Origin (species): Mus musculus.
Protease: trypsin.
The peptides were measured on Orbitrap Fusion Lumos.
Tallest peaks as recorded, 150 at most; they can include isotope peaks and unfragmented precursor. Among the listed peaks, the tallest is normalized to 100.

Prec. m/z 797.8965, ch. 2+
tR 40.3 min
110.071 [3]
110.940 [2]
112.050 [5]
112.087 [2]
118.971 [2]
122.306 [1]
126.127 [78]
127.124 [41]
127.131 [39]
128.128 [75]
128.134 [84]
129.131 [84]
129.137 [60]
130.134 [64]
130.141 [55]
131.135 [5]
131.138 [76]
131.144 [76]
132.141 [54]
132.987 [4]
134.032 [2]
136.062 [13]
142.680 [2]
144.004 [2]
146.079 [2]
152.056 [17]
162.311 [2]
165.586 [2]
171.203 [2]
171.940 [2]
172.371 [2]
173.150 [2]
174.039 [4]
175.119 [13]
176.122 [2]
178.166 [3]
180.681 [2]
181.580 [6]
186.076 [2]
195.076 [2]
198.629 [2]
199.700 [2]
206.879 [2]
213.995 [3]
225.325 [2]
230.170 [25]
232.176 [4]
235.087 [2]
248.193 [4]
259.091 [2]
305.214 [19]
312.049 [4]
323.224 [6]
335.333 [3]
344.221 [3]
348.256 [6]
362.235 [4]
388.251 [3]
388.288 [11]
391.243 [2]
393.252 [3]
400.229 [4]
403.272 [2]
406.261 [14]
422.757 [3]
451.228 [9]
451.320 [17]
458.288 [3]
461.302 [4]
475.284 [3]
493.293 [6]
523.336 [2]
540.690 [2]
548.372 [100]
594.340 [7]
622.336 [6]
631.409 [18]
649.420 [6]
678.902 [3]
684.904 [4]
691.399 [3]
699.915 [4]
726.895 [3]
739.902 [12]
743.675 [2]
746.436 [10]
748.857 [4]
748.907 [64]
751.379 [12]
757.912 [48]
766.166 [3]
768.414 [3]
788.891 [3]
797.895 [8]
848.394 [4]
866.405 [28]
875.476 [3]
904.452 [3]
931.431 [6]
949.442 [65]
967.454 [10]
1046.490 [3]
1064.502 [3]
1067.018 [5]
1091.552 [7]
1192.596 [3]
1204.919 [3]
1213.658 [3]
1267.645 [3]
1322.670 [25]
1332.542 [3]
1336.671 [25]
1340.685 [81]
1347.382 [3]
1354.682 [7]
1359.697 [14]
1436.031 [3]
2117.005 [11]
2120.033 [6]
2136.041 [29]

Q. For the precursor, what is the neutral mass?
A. Using (m/z − 1.00728) × 2, the mass is 1593.778 Da.

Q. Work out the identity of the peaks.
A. y1 +K[TMTpro] (451.320); y2 +P (548.372); b1 +[TMTpro]-T (406.261); b2 +S (493.293); b3 +E (622.336); b4 +E (751.379); b5 +D (866.405); y3-H3PO4 (631.409); y4-H3PO4 (746.436); y5-H3PO4 (875.476); y7-H3PO4 (1091.552); b2-H2O (475.284); b5-H2O (848.394); b6-H3PO4 (949.442); b7-H3PO4 (1046.490); a3 (594.340); p-H3PO4++ (748.907); p-H2O++ (788.891); p++ (797.895); whole tag (305.214); reporter ion (126.127); reporter ion (127.124); reporter ion (127.131); reporter ion (128.128); reporter ion (128.134); reporter ion (129.131); reporter ion (129.137); reporter ion (130.134); reporter ion (130.141); reporter ion (131.135); reporter ion (131.138); reporter ion (131.144); reporter ion (132.141)

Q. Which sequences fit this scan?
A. [TMTpro]-TSEEDT[Phospho]PK[TMTpro]
Match probability: 99%

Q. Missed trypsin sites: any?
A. No missed sites.

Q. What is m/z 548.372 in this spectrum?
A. The signal at m/z 548.372 corresponds to y2, namely the last 2 residues (PK), charge 1+.